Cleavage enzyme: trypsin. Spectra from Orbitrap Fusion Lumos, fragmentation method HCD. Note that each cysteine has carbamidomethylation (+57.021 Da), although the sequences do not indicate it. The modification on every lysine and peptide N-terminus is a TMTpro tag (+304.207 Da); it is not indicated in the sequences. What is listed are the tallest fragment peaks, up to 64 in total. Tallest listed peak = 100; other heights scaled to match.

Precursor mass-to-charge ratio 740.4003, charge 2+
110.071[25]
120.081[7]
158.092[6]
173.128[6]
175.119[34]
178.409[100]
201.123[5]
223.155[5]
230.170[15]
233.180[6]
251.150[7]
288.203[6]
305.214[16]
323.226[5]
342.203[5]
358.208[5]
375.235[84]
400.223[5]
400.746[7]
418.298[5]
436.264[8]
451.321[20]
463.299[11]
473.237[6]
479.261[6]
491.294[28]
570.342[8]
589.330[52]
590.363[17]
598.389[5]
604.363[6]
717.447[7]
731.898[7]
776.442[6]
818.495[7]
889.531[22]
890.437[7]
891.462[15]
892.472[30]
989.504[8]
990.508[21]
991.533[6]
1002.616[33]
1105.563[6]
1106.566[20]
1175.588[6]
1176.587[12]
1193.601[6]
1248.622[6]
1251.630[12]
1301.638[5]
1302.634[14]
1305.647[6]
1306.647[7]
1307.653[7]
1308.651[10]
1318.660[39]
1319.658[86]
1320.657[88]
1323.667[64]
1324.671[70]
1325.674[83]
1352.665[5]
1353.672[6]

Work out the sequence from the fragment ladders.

The neutral mass of the precursor (m/z 740.4003, 2+) is 1478.786 Da.

y-ion series, C-terminus onward, starting at 19.018 (water plus a proton):
y1 175.119: +156.101 = R
y2 288.203: +113.084 = L/I
y3 375.235: +87.032 = S
y5 589.330: +214.095 = perhaps D + V (order unknown)
y7 890.437: +301.107 = perhaps D + W (order unknown)
y8 989.504: +99.067 = V
Difference between MH+ and the last y ion: 490.29 = W with the terminal +304.21

b ladder as read from the N-terminus, with a proton (1.007) as the base:
b1 491.294: +490.287 = W with the terminal +304.21
b2 590.363: +99.069 = V
b3 776.442: +186.079 = W
b4 891.462: +115.020 = D
b6 1105.563: +214.101 = perhaps D + V (order unknown)
The gap from the last b ion to the whole peptide (MH+, less water) is 356.22, which corresponds to unidentified residues

That gives WVWD<214.101>SLR; these steps do not settle the rest. Leu and Ile weigh the same, so both are written L.

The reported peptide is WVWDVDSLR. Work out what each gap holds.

Gap 214.101 -> VD (214.095)
Total: 1478.784 Da calculated, 1478.786 Da from the precursor.

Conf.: very high, 99%
Labelled peaks:
m/z 158.092: y1-NH3
m/z 175.119: y1
m/z 288.203: y2
m/z 305.214: intact tag
m/z 358.208: y3-NH3
m/z 375.235: y3
m/z 463.299: a1
m/z 473.237: y4-NH3
m/z 491.294: b1
m/z 589.330: y5
m/z 590.363: b2
m/z 776.442: b3
m/z 890.437: y7
m/z 891.462: b4
m/z 989.504: y8
m/z 1105.563: b6